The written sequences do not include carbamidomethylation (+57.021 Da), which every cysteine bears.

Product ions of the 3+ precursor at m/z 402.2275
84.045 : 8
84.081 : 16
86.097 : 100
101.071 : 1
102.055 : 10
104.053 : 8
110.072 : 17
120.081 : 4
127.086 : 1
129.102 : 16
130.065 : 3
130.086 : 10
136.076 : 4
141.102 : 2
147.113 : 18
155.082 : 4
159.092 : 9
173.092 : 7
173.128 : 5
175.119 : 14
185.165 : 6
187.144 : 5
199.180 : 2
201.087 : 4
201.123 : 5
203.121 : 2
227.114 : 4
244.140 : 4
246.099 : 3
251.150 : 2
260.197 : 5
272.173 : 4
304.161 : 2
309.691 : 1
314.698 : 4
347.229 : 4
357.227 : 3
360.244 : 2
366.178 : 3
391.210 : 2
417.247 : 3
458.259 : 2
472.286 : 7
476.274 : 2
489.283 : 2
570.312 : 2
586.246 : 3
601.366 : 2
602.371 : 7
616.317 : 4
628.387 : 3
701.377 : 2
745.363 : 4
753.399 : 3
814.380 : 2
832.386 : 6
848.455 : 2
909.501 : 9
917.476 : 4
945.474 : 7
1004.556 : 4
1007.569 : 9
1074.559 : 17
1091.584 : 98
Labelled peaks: [(84.045, "Imm-E-H2O"), (84.081, "Imm-K-NH3"), (86.097, "Imm-L/I"), (101.071, "Imm-Q"), (102.055, "Imm-E"), (120.081, "Imm-F"), (129.102, "y1-H2O"), (130.086, "y1-NH3"), (147.113, "y1"), (173.128, "a2"), (201.123, "b2"), (244.140, "b4-NH3²⁺"), (260.197, "y2"), (347.229, "y3"), (357.227, "b3"), (391.210, "internal SRF"), (458.259, "y4-H2O"), (476.274, "y4"), (701.377, "y6"), (848.455, "y7"), (945.474, "b8"), (1004.556, "y8"), (1074.559, "y9-NH3"), (1091.584, "y9")]
Peptide call: ISRFPQESLK
Confidence: confident
Mods: none
Precursor error: -0.4 ppm
Protein match: Uncharacterized protein (NEMVEDRAFT_v1g175175, A7SWZ6)
Position in protein: 226-235
Protein's organism: Nematostella vectensis
Observed mass: 1203.661 Da

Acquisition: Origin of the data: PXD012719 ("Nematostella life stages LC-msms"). Sample species: Nematostella vectensis. The digest was prepared with trypsin. Instrument: Q Exactive. Charge deconvolution was applied to those fragments whose charge was readable.